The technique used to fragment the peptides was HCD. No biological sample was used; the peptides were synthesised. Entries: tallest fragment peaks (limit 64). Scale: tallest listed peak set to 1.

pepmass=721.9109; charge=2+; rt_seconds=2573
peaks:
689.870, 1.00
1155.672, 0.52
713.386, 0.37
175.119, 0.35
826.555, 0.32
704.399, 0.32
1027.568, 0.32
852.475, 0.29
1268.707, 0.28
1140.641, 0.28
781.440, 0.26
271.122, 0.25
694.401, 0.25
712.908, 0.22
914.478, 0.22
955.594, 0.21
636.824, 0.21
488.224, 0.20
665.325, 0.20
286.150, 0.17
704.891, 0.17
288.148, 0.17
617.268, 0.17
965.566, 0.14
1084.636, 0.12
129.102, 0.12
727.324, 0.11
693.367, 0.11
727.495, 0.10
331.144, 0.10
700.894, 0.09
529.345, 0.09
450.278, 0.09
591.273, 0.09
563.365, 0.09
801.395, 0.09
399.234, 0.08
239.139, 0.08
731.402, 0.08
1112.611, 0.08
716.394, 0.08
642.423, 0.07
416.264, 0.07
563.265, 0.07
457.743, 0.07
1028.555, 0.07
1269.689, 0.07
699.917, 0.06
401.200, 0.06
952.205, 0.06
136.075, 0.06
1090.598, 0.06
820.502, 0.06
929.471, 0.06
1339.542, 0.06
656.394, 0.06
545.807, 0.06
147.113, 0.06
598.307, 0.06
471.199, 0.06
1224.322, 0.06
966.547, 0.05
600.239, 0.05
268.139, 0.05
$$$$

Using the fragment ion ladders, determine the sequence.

The precursor at m/z 721.9109, charge 2+, has a neutral mass of 1441.807 Da.

y ions: C-terminus first, starting mass water plus a proton (19.018):
y1 175.119: +156.101 = R
y3 416.264: +241.145 = tentatively L/I + Q, order unknown
y4 529.345: +113.081 = L/I
y5 642.423: +113.078 = L/I
y7 826.555: +184.132 = tentatively A + L/I, order unknown
y8 955.594: +129.039 = E
y9 1084.636: +129.042 = E
y10 1155.672: +71.036 = A
Beyond the last y ion, up to the whole peptide (MH+): 287.14 = tentatively M + R, or T + W, order unknown

b-ion series, N-terminus onward, starting at 1.007 (a proton):
b2 288.148: +287.141 = tentatively M + R, or T + W, order unknown
b4 488.224: +200.076 = tentatively A + E, order unknown
b5 617.268: +129.044 = E
b7 801.395: +184.127 = tentatively A + L/I, order unknown
b8 914.478: +113.083 = L/I
b9 1027.568: +113.090 = L/I
b10 1140.641: +113.073 = L/I
b11 1268.707: +128.066 = Q
Subtract the last b ion from the whole peptide (MH+, less water): 156.10 = R

Together the steps give [287.141]AEE[184.127]LLLQR, with each open stretch written as its mass. Read L as L or I.

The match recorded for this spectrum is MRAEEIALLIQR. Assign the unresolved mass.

- MR: calculated 287.142, observed 287.141
- IA: calculated 184.121, observed 184.127
Peptide mass: 1441.808 Da (calculated).

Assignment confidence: secure, 99%
Assigned peaks:
175.119: y1
271.122: b2-NH3
286.150: y2-NH3
288.148: b2
399.234: y3-NH3
401.200: b7^2
416.264: y3
457.743: b8^2
471.199: b4-NH3
488.224: b4
529.345: y4
600.239: b5-NH3
617.268: b5
642.423: y5
656.394: y11^2
712.908: precursor-H2O^2
713.386: precursor-NH3^2
801.395: b7
826.555: y7
914.478: b8
955.594: y8
1027.568: b9
1084.636: y9
1140.641: b10
1155.672: y10
1268.707: b11